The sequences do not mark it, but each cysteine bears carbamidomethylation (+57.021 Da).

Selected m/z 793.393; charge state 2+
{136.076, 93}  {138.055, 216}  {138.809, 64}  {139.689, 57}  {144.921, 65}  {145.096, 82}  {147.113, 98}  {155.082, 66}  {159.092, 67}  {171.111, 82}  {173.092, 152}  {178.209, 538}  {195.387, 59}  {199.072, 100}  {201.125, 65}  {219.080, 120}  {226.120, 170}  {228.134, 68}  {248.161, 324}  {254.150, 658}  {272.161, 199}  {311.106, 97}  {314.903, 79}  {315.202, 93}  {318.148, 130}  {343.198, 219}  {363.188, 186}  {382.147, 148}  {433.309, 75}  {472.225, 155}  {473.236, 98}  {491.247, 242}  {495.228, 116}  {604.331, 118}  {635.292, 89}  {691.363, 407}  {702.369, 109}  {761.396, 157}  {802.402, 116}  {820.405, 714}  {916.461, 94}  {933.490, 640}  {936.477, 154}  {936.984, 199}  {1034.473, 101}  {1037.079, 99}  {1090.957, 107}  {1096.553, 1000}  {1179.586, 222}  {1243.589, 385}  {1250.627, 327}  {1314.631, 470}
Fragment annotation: Y immonium at 136.076, a2+ at 145.096, y1+ at 147.113, b2-H2O+ at 155.082, internal VA at 171.111, b2+ at 173.092, internal TV at 201.125, internal AM(+15.99) at 219.080, y2+ at 248.161, b3-H2O+ at 254.150, b3+ at 272.161, internal M(+15.99)Y at 311.106, a4+ at 315.202, internal VAM(+15.99) at 318.148, b4+ at 343.198, y3+ at 363.188, internal AM(+15.99)Y at 382.147, b5-H2O+ at 472.225, y4-H2O+ at 473.236, y4+ at 491.247, internal AM(+15.99)YL at 495.228, y5+ at 604.331, b6-H2O+ at 635.292, y6+ at 691.363, precursor-CH4SO++ at 761.396, y7-H2O+ at 802.402, y7+ at 820.405, y8-NH3+ at 916.461, y8+ at 933.490, y9+ at 1096.553, y10-CH4SO+ at 1179.586, y10+ at 1243.589, y11-CH4SO+ at 1250.627, y11+ at 1314.631
Putative peptide: ATVAM(+15.99)YLESLQDTK
Est. probability: 0.99
Chemical formula: C68H112N16O25S; Cleavages seen: 12 of 13; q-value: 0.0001

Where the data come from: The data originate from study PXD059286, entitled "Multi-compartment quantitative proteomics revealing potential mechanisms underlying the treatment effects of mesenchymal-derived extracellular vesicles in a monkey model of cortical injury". The sample derives from Macaca mulatta. The sample: material: depleted plasma; health: cortical injury of primary motor cortex; time: 14 days after injury (before second infusion). Peptides were produced with trypsin as the protease. Setup: Orbitrap Fusion Lumos, HCD.